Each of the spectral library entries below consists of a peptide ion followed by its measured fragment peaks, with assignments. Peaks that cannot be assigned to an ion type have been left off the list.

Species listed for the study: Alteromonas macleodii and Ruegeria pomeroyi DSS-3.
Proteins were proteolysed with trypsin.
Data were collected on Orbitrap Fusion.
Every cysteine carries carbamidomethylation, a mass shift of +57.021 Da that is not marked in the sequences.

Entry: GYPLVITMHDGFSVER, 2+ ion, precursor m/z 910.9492
175.119 48 = y1
193.097 22 = a2
310.212 69 = internal PLV
318.145 48 = b3
403.235 12 = y3
423.297 8 = internal PLVI
431.228 30 = b4
490.259 6 = y4
502.302 24 = a5
530.297 20 = b5
589.765 7 = y10++
694.351 71 = y6
695.843 13 = y12++
696.344 19 = y12++ 13C
800.908 46 = y14++
809.380 31 = y7
946.435 60 = y8
1077.475 42 = y9
1166.576 7 = b11-H2O
1178.527 95 = y10
1291.606 100 = y11
1390.692 35 = y12
1503.762 7 = y13
1600.813 7 = y14
Posterior probability: 99%

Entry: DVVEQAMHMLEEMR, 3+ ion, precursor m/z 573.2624
158.092 4 = y1-NH3
175.119 27 = y1
187.108 100 = a2
200.103 5 = internal QA
201.123 10 = internal VE-CO
215.102 30 = b2
229.118 8 = internal VE
306.159 12 = y2
473.220 11 = y7++
564.247 7 = y4
629.774 11 = y10-NH3++
677.325 26 = y5
693.798 9 = y11-H2O++
752.339 12 = y12++
808.366 23 = y6
Posterior probability: 99%

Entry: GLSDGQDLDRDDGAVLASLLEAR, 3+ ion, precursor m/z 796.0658
158.092 5 = y1-NH3
171.113 37 = b2
175.119 34 = y1
185.128 12 = internal LA
185.164 22 = internal VL-CO
186.087 6 = internal GQ
201.123 16 = internal LS
203.066 5 = internal SD
213.160 22 = internal VL
215.139 10 = internal LE-CO
228.134 12 = internal GAV
240.135 5 = b3-H2O
243.134 12 = internal LE
246.156 38 = y2
258.146 5 = b3
375.198 13 = y3
488.283 25 = y4
601.364 15 = y5
672.785 10 = b13++
688.397 65 = y6
699.304 11 = b14-H2O++
708.304 5 = b14++
743.407 9 = y14++
759.435 100 = y7
857.450 5 = y16++
872.521 72 = y8
914.971 18 = y17++
971.586 11 = y9
1007.514 27 = y19++
1065.018 15 = y20++
1099.636 12 = y11
1100.037 9 = y21-NH3++
1108.543 36 = y21++
1344.564 5 = b13
1415.600 26 = b14
Posterior probability: 99%

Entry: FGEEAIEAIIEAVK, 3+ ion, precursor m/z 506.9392
157.133 24 = internal AI-CO
159.077 4 = internal GE-CO
173.092 7 = internal EA-CO
185.128 12 = internal AI
187.071 30 = internal GE
201.087 29 = internal EA
205.098 11 = b2
215.139 10 = internal IE-CO
243.134 38 = internal IE
246.180 13 = y2
300.155 10 = internal EAV
312.118 8 = internal EEA-H2O
314.171 60 = internal EAI
316.114 22 = internal GEE
317.218 45 = y3
330.129 8 = internal EEA
334.140 21 = b3
413.241 10 = internal IEAV
427.255 9 = internal IEAI
428.250 7 = y4-H2O
445.176 7 = b4-H2O
446.262 56 = y4
463.181 19 = b4
534.218 31 = b5
559.345 100 = y5
647.303 9 = b6
672.426 35 = y6
743.464 42 = y7
872.509 12 = y8
Posterior probability: 99%

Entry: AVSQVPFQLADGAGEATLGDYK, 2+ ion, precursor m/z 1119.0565
171.113 49 = b2
187.107 4 = internal VS
198.086 4 = internal SQ-H2O
200.139 6 = internal QV-CO
216.097 56 = internal SQ
217.133 11 = internal PF-CO
228.133 4 = internal QV
240.134 5 = b3-H2O
245.128 12 = internal PF
258.142 8 = b3
297.154 11 = internal VSQ-H2O
310.176 20 = y2
315.165 27 = internal VSQ
368.191 40 = b4-H2O
373.186 43 = internal PFQ
386.202 62 = b4
414.236 3 = internal VSQV
425.202 3 = y3
457.277 21 = a5
467.261 5 = b5-H2O
468.245 10 = b5-NH3
482.221 17 = y4
485.273 27 = b5
557.304 9 = internal PFQLA
595.300 11 = y5
672.330 12 = internal PFQLAD
696.355 14 = y6
767.394 19 = y7
876.924 10 = y17++
953.450 22 = y9
1024.498 11 = y10
1081.519 42 = y11
1196.542 20 = y12
1267.592 25 = y13
1380.676 22 = y14
1491.684 10 = y15-NH3
1735.790 5 = y17-NH3
1752.844 68 = y17
1753.847 100 = y17 13C
Posterior probability: 99%

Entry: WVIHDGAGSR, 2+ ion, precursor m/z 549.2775
158.092 11 = y1-NH3
159.091 23 = imm. W
175.119 45 = y1
223.154 9 = internal IH-CO
251.150 18 = internal IH
253.092 10 = internal HD
258.160 93 = a2
286.154 61 = b2
350.161 79 = y7++
366.176 4 = internal IHD
406.704 25 = y8++
447.231 100 = y5
456.238 4 = y9++
540.764 26 = parent-NH3++
562.257 73 = y6
699.315 69 = y7
812.399 67 = y8
911.463 10 = y9
Posterior probability: 99%